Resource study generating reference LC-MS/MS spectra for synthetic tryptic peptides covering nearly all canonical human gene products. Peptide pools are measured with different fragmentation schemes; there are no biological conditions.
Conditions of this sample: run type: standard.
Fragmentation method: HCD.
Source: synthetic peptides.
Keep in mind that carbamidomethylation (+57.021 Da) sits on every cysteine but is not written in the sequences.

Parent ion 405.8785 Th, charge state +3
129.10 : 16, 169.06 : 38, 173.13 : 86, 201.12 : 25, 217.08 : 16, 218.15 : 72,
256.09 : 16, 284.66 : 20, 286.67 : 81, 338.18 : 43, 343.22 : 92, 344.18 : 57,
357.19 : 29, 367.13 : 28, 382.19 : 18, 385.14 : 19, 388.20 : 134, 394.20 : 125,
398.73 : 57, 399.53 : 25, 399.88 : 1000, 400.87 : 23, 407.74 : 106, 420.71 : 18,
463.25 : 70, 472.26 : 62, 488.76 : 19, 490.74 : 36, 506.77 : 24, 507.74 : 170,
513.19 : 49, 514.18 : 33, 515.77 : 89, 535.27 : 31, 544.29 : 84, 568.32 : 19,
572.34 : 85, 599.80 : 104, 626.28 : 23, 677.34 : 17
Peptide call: QGSEELPKEAK (confident, 99%)
PTMs: none | Elemental formula: C51H86N14O20 | Monoisotopic mass: 1214.6143 Da | Precursor mass error: -0.5 ppm | Share of listed intensity explained: 70% | Cleavages seen: 7 of 10 | Measured neutral mass: 1214.614 Da | Order not shown by the fragments: P7-E9, A10-K11
What each peak is: 129.10 -> y1-H2O, 169.06 -> b2-NH3, 201.12 -> y2-NH3, 217.08 -> int(SE), 218.15 -> y2, 256.09 -> b3-NH3, 286.67 -> y5²⁺, 343.22 -> y6²⁺, 344.18 -> y9³⁺, 385.14 -> b4-NH3, 398.73 -> y7-H2O²⁺, 399.88 -> p-H2O³⁺, 407.74 -> y7²⁺, 463.25 -> y8-H2O²⁺, 472.26 -> y8²⁺, 490.74 -> b9-H2O²⁺, 506.77 -> y9-H2O²⁺, 513.19 -> b5-H2O, 514.18 -> b5-NH3, 515.77 -> y9²⁺, 544.29 -> y10²⁺, 572.34 -> y5, 626.28 -> b6-H2O